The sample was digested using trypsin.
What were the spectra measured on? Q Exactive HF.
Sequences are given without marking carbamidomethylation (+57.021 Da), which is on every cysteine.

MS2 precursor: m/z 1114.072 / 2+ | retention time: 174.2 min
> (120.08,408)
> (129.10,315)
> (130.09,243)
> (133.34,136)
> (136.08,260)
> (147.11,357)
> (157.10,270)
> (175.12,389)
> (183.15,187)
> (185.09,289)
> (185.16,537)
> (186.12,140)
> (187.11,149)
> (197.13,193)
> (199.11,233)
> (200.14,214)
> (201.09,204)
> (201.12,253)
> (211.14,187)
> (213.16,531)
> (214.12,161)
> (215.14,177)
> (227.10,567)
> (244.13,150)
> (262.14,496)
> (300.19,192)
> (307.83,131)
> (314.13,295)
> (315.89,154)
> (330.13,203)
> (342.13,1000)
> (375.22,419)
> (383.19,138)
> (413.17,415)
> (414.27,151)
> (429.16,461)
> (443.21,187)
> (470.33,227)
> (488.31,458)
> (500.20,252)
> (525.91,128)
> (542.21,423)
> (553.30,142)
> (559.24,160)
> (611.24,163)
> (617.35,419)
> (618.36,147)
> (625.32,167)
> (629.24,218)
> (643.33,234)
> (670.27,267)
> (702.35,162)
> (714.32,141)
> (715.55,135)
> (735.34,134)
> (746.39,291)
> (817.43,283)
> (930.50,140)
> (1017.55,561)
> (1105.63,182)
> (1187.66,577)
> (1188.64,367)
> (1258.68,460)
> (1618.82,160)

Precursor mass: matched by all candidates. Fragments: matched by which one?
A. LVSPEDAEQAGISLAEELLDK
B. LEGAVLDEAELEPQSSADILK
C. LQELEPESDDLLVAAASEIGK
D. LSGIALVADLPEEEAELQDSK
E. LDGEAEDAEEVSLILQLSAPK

Option A.

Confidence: 0.99
Peak identities: 129.10 y1-H2O, 130.09 y1-NH3, 147.11 y1, 185.16 a2, 213.16 b2, 244.13 y2-H2O, 262.14 y2, 300.19 b3, 314.13 SPE internal, 330.13 AEE internal, 342.13 PED internal, 375.22 y3, 413.17 PEDA internal, 429.16 SPED internal, 488.31 y4, 542.21 PEDAE internal, 617.35 y5, 670.27 PEDAEQ internal, 746.39 y6, 817.43 y7, 930.50 y8, 1017.55 y9, 1187.66 y11, 1258.68 y12